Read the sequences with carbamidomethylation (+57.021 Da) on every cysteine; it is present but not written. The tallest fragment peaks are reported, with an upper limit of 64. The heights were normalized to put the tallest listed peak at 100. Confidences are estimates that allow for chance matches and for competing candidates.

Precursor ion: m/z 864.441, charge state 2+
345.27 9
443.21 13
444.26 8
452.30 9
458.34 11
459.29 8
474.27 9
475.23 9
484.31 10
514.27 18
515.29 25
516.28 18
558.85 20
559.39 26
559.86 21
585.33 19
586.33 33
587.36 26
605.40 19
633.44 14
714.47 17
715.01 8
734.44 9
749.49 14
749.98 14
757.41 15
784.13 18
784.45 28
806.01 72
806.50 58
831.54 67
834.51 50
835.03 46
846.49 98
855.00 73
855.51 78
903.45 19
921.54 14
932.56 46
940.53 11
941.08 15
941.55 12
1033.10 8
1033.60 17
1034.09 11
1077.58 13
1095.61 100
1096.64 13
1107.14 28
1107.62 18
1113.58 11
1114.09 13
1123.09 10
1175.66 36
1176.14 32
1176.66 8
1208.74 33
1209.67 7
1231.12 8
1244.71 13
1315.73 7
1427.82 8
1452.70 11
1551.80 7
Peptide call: GGYELLYTPHIAHEK (0.99)
Molecular formula: C80H118N20O23; Calculated mass: 1726.8679 Da; Neutral mass: 1726.867 Da; Order taken from the database: G1-L5, H10-I11, E14-K15
Assigned peaks: 1095.61 [y9+], 855.51 [p-H2O++], 831.54 [y7+], 932.56 [y8+], 1208.74 [y10+], 605.40 [a6+], 633.44 [b6+], 1077.58 [y9-H2O+], 1096.64 [y9+ M+1], 1244.71 [b11+], 1452.70 [b13+], 1113.58 [b10-H2O+], 484.31 [y4+], 734.44 [y6+], 1209.67 [y10+ M+1], 1315.73 [b12+]

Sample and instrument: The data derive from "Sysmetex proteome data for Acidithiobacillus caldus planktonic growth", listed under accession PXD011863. organism=Acidithiobacillus caldus. Sample details: material: planktonic cells. Digestion was done with trypsin. These spectra were measured on LTQ Orbitrap Elite. Low-resolution MS/MS; allow 0.5 m/z on fragment masses.